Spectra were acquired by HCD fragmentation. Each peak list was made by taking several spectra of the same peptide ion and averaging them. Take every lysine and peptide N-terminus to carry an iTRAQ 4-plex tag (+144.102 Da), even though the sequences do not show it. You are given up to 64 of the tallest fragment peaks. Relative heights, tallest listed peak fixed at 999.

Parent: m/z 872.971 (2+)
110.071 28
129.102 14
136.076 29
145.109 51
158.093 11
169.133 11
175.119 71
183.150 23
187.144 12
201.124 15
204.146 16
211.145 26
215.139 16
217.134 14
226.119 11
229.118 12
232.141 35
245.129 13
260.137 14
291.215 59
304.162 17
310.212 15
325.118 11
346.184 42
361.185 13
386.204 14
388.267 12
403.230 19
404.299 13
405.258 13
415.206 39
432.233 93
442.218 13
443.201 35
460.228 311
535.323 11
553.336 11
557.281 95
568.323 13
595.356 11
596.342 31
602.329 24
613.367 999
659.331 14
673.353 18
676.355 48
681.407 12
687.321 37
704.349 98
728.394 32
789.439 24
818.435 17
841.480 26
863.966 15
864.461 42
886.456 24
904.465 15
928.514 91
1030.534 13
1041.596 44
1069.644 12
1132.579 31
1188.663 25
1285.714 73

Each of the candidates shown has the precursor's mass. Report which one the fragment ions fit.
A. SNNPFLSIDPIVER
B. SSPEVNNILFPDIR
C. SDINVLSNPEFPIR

Best fit: A

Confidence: firm
Assigned peaks: 613.367 y5, 460.228 b3, 704.349 b5, 557.281 b4, 432.233 a3, 928.514 y8, 1285.714 y11, 175.119 y1, 145.109 tag ion, 676.355 a5, 1041.596 y9, 346.184 b2, 864.461 precursor-NH3^2+, 687.321 b5-NH3, 443.201 b3-NH3, 232.141 b1, 728.394 y6, 596.342 y5-NH3, 1132.579 b9, 211.145 internal PI, 841.480 y7, 1188.663 y10, 886.456 b7-H2O, 183.150 internal PI-CO, 403.230 y3, 673.353 internal PFLSID, 304.162 y2, 204.146 a1, 863.966 precursor-H2O^2+, 201.124 internal LS, 904.465 b7, 310.212 internal PIV, 217.134 internal PF-CO, 386.204 y3-NH3, 442.218 b3-H2O, 245.129 internal PF, 229.118 internal ID, 158.093 y1-NH3, 595.356 y5-H2O